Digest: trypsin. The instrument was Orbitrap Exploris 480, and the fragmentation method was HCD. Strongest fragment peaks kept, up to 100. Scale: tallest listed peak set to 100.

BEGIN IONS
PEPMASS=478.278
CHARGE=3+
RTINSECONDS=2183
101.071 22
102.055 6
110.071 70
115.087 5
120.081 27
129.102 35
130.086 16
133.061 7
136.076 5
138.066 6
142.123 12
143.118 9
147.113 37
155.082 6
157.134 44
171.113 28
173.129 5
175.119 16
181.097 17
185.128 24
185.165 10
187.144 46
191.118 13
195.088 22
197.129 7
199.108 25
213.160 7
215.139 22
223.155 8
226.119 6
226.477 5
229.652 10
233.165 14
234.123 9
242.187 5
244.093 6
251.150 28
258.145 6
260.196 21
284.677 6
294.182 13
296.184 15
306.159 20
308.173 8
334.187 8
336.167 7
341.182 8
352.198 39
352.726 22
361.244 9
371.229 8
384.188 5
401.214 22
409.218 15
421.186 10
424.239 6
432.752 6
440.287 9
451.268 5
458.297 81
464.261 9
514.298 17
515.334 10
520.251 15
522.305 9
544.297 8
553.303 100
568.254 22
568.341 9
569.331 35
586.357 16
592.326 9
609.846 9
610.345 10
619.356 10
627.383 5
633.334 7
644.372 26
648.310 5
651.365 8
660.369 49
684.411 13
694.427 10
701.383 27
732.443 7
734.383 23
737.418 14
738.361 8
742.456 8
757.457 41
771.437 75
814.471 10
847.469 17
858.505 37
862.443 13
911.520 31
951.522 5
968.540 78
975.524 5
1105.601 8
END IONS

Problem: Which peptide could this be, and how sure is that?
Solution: ITLHGPLDQPTLK (99%)

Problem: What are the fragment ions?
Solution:
147.113 → y1+ +K
260.196 → y2+ +L
361.244 → y3+ +T
458.297 → y4+ +P
229.652 → y4++
586.357 → y5+ +Q
701.383 → y6+ +D
814.471 → y7+ +L
911.520 → y8+ +P
968.540 → y9+ +G
1105.601 → y10+ +H
553.303 → y10++
609.846 → y11++ +L
660.369 → y12++ +T
215.139 → b2+ +IT
522.305 → b5+ +LHG
619.356 → b6+ +P
732.443 → b7+ +L
847.469 → b8+ +D
424.239 → b8++
975.524 → b9+ +Q
129.102 → y1-H2O+
130.086 → y1-NH3+
242.187 → y2-H2O+
440.287 → y4-H2O+
568.341 → y5-H2O+
569.331 → y5-NH3+
284.677 → y5-H2O++
951.522 → y9-NH3+
544.297 → y10-H2O++
651.365 → y12-H2O++
197.129 → b2-H2O+
187.144 → a2+
155.082 → internal GP
171.113 → internal PT-CO
181.097 → internal PT-H2O
195.088 → internal HG
199.108 → internal PT
223.155 → internal LH-CO
226.119 → internal QP
244.093 → internal DQ
251.150 → internal LH
308.173 → internal LHG
334.187 → internal TLH-H2O
352.198 → internal TLH
409.218 → internal TLHG
101.071 → imm. Q
110.071 → imm. H
610.345 → y11++ isotope

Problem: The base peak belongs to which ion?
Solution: m/z 553.303 represents y10++, namely the last 10 residues (HGPLDQPTLK), charge 2+.

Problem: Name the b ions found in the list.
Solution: b2, b5, b6, b7, b8 and b9.

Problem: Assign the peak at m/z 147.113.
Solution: For m/z 147.113, the assignment is y1+: the last residue (K), charge 1+.

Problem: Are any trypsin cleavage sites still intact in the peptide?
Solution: Missed sites: 0.